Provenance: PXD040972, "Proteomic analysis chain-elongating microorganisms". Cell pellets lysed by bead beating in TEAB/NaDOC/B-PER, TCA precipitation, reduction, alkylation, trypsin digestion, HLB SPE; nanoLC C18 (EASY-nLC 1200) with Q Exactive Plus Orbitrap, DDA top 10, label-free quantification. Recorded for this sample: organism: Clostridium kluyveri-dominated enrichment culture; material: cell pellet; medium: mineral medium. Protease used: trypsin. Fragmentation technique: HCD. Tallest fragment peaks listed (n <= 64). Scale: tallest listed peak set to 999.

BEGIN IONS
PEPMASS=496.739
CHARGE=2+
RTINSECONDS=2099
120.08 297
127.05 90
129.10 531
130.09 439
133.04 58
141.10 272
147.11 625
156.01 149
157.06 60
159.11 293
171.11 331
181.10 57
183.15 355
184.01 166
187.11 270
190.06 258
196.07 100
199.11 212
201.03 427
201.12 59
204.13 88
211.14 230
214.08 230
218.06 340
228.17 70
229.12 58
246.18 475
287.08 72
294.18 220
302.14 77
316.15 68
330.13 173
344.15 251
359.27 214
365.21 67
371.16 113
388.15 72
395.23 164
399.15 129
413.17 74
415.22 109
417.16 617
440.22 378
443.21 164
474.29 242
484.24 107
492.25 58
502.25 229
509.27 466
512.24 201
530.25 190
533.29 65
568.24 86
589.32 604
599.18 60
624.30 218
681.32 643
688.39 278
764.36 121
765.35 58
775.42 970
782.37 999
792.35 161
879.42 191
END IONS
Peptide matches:
1) GC[Carbamidomethyl]SVDDIVK | 99%
Modifications: carbamidomethylation on C2; Molecular formula: C40H69N11O16S; Calculated mass: 991.4644 Da; Matched intensity: 42%; Cleavages seen: 7 of 8; Neutral mass: 991.463 Da
Identified fragments: 147.11 = y1 +K, 246.18 = y2 +V, 359.27 = y3 +I, 474.29 = y4 +D, 589.32 = y5 +D, 688.39 = y6 +V, 775.42 = y7 +S, 218.06 = b2 +GC[Carbamidomethyl], 129.10 = y1-H2O, 130.09 = y1-NH3, 228.17 = y2-H2O, 287.08 = b3-H2O, 190.06 = a2, 302.14 = int SVD, 330.13 = int VDD, 344.15 = int DDI, 417.16 = int SVDD, 443.21 = int VDDI, 133.04 = imm(C(cam))